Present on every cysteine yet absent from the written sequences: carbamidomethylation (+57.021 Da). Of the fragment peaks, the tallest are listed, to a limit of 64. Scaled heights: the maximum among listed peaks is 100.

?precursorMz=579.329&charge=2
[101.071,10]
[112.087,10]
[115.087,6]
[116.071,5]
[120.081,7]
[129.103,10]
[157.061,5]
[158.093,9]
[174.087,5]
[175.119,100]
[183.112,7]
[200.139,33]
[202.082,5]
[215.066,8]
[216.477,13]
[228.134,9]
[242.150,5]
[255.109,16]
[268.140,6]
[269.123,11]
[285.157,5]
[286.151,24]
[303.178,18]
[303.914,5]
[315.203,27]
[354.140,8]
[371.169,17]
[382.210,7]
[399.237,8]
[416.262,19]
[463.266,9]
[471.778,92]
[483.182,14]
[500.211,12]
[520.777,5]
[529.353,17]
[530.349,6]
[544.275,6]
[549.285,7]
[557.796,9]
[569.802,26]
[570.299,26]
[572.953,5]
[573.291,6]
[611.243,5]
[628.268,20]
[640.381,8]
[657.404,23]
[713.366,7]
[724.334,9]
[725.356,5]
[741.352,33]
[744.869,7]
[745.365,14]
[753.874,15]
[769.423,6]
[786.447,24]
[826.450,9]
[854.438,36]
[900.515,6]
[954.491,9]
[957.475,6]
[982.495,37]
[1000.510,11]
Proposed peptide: KETLTPAELR
Assignment confidence: tentative, 60%
Could also be: none
Peaks accounted for:
* 112.087 = imm(R-17)
* 158.093 = y1-17
* 175.119 = y1
* 399.237 = y3-18
* 900.515 = y8

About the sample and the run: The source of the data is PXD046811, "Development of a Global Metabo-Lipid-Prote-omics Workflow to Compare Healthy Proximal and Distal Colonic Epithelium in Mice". Sample from Mus musculus. Digestion protease: trypsin. Instrument: Q Exactive HF-X (fragmentation by HCD).